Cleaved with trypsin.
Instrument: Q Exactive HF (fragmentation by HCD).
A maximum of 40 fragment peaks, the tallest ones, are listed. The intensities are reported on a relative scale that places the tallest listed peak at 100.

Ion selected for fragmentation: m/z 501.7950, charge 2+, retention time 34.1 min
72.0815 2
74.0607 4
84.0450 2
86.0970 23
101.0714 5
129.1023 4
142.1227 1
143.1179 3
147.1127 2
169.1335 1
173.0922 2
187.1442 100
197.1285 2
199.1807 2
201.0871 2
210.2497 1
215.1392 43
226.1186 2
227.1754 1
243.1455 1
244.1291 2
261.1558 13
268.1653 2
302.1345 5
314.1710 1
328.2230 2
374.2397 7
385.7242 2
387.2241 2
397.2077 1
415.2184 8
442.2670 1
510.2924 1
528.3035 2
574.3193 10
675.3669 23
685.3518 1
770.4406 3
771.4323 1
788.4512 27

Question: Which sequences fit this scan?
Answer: TLLTAEINK (99%)

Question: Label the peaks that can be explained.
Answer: 187.1442 -> a2, 215.1392 -> b2, 788.4512 -> y7, 675.3669 -> y6, 86.0970 -> imm(L/I), 261.1558 -> y2, 574.3193 -> y5, 415.2184 -> internal LTAE, 374.2397 -> y3, 302.1345 -> internal TAE, 129.1023 -> y1-H2O, 74.0607 -> a1, 770.4406 -> y7-H2O, 199.1807 -> internal LL-CO, 328.2230 -> b3, 147.1127 -> y1, 173.0922 -> internal TA, 197.1285 -> b2-H2O, 201.0871 -> internal AE, 244.1291 -> y2-NH3, 84.0450 -> imm(E-H2O), 385.7242 -> y7-H2O²⁺, 314.1710 -> internal AEI, 227.1754 -> internal LL, 243.1455 -> y2-H2O, 442.2670 -> y8-H2O²⁺

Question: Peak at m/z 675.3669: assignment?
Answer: The annotation at m/z 675.3669 is y6, which stands for the last 6 residues (TAEINK), charge 1+.

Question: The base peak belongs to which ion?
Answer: The ion a2 accounts for m/z 187.1442: the first 2 residues (TL), charge 1+, minus CO.